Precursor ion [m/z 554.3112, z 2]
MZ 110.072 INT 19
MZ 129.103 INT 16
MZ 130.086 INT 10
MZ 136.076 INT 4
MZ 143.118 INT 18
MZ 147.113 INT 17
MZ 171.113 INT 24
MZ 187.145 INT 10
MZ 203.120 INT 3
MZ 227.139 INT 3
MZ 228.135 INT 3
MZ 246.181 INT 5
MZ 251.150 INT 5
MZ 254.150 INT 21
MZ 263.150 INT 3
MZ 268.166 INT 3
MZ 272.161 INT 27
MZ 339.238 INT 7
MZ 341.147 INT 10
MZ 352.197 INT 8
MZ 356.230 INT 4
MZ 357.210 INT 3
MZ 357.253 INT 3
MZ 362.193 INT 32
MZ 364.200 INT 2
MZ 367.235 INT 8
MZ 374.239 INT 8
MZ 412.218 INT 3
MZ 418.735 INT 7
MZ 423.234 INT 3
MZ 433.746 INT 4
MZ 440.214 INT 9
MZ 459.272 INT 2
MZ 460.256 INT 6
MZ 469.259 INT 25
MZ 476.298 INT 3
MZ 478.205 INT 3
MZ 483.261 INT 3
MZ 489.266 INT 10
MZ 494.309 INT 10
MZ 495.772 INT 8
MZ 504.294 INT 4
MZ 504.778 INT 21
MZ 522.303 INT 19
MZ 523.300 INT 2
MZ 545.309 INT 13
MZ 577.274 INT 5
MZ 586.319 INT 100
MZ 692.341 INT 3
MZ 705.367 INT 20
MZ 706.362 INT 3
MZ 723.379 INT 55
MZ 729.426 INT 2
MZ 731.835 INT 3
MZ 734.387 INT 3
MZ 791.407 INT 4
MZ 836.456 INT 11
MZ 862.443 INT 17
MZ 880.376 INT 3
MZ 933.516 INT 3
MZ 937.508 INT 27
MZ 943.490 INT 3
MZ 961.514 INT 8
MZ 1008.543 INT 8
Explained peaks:
147.113,y1 +K
246.181,y2 +V
374.239,y3 +Q
489.266,y4 +D
586.319,y5 +P
723.379,y6 +H
362.193,y6^2
836.456,y7 +I
418.735,y7^2
937.508,y8 +T
469.259,y8^2
1008.543,y9 +A
504.778,y9^2
171.113,b2 +VA
272.161,b3 +T
522.303,b5 +IH
734.387,b7 +PD
862.443,b8 +Q
961.514,b9 +V
129.103,y1-H2O
130.086,y1-NH3
356.230,y3-H2O
357.210,y3-NH3
705.367,y6-H2O
460.256,y8-H2O^2
495.772,y9-H2O^2
254.150,b3-H2O
367.235,b4-H2O
504.294,b5-H2O
143.118,a2
494.309,a5
933.516,a9
545.309,precursor-H2O^2
228.135,internal-QV
251.150,internal-IH
341.147,internal-PDQ
352.197,internal-TIH
423.234,internal-ATIH
440.214,internal-PDQV
478.205,internal-HPDQ
110.072,imm. H
Interpretation: VATIHPDQVK, probability 0.99
Formula: C49H82N14O15; Precursor error: -0.5 ppm; Matched intensity: 89%; Cleavages seen: 9 of 9; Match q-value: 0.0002; Taxon: Vibrio cholerae; Order not shown by the fragments: none

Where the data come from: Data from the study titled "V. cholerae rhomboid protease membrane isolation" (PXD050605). The sample originates from Vibrio cholerae O1 biovar El Tor str. N16961. Recorded for this sample: strain: N16961; material: membrane fraction; fraction: gel band 10. Proteins were proteolysed with trypsin. Spectra from Orbitrap Fusion Lumos.